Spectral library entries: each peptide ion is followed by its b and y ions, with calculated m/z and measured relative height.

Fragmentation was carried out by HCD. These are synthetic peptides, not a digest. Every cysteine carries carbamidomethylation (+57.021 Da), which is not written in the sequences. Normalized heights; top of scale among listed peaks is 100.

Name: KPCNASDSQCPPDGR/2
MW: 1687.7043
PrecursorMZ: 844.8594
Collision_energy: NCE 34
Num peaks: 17
226.15 16 b2
232.14 100 y2
444.22 14 y4
541.27 93 y5
701.30 26 y6
773.32 13 b7
780.81 30 y14++
829.36 13 y7
916.39 71 y8
1031.42 16 y9
1118.45 41 y10
1148.45 12 b10
1189.49 22 y11
1303.53 40 y12
1457.58 9 b13
1463.56 31 y13
1560.62 31 y14

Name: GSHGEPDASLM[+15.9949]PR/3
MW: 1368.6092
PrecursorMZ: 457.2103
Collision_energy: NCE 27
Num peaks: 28
136.59 2 y2++
175.12 8 y1
210.11 4 y3++
266.65 19 y4++
272.17 79 y2
282.12 9 b3
283.12 20 b6++
310.17 13 y5++
339.14 8 b4
340.64 27 b7++
345.68 5 y6++
376.15 28 b8++
403.20 5 y7++
419.21 100 y3
419.67 11 b9++
451.72 5 y8++
468.18 74 b5
476.21 2 b10++
532.29 97 y4
549.73 3 b11++
565.24 3 b6
619.32 95 y5
680.26 52 b7
690.36 36 y6
751.30 37 b8
805.39 8 y7
838.33 18 b9
951.42 4 b10

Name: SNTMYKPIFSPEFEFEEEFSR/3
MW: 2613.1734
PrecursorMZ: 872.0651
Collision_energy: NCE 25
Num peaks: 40
175.12 12 y1
202.08 31 b2
262.15 19 y2
303.13 30 b3
409.22 25 y3
434.17 12 b4
472.21 8 y7++
538.26 24 y4
541.77 1 b9++
585.29 4 b10++
597.23 13 b5
610.27 10 y9++
633.81 3 b11++
667.30 41 y5
698.33 10 b12++
723.31 100 y11++
725.33 4 b6
766.83 22 y12++
771.87 3 b13++
796.35 51 y6
822.38 3 b7
836.39 6 b14++
909.92 1 b15++
935.47 14 b8
943.42 80 y7
945.43 12 y15++
1009.48 8 y16++
1072.46 38 y8
1082.53 20 b9
1091.01 7 y17++
1169.57 38 b10
1207.06 10 y19++
1219.53 32 y9
1220.54 21 b20++
1348.57 9 y10
1395.66 11 b12
1445.62 20 y11
1532.65 5 y12
1671.77 2 b14
1889.86 2 y15

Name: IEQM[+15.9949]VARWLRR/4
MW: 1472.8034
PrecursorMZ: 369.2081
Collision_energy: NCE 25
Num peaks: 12
175.12 9 y1
243.13 7 b2
319.53 1 y7+++
331.22 1 y2
368.55 3 y8+++
393.75 1 y5++
411.23 36 y9+++
429.26 5 y6++
454.25 100 y10+++
478.80 5 y7++
552.32 6 y8++
616.35 2 y9++

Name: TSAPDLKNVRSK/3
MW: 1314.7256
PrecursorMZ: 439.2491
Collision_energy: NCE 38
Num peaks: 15
147.11 44 y1
189.09 17 b2
234.14 6 y2
366.23 18 y6++
390.25 12 y3
422.77 14 y7++
480.29 10 y8++
489.31 12 y4
528.81 45 y9++
564.33 9 y10++
603.36 100 y5
731.45 53 y6
844.54 35 y7
959.56 39 y8
1056.62 13 y9

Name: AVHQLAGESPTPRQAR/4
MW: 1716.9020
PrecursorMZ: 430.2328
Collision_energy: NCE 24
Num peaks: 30
171.11 1 b2
175.12 1 y1
218.62 1 b4++
265.66 1 y4++
275.16 2 b5++
275.83 4 y7+++
304.84 2 y8+++
308.17 2 b3
310.68 3 b6++
314.19 2 y5++
339.19 1 b7++
364.71 2 y6++
366.86 1 y10+++
390.54 1 y11+++
403.71 2 b8++
413.24 25 y7++
436.23 7 b4
447.23 1 b9++
456.75 44 y8++
516.61 5 y14+++
521.28 13 y9++
549.31 16 b5
549.79 100 y10++
585.30 18 y11++
620.35 5 b6
641.85 1 y12++
677.37 4 b7
705.88 1 y13++
806.42 2 b8
893.45 1 b9

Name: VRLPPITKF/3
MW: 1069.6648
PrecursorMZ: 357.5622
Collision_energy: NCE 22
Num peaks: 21
166.09 2 y1
185.13 4 b3++
198.12 1 y3++
233.66 34 b4++
256.18 9 b2
282.19 19 b5++
294.18 11 y2
303.19 4 y5++
338.73 1 b6++
351.71 6 y6++
369.26 100 b3
395.23 46 y3
453.30 1 b8++
466.31 12 b4
486.31 1 y8++
508.31 26 y4
563.37 1 b5
605.37 38 y5
676.45 1 b6
702.42 1 y6
777.50 1 b7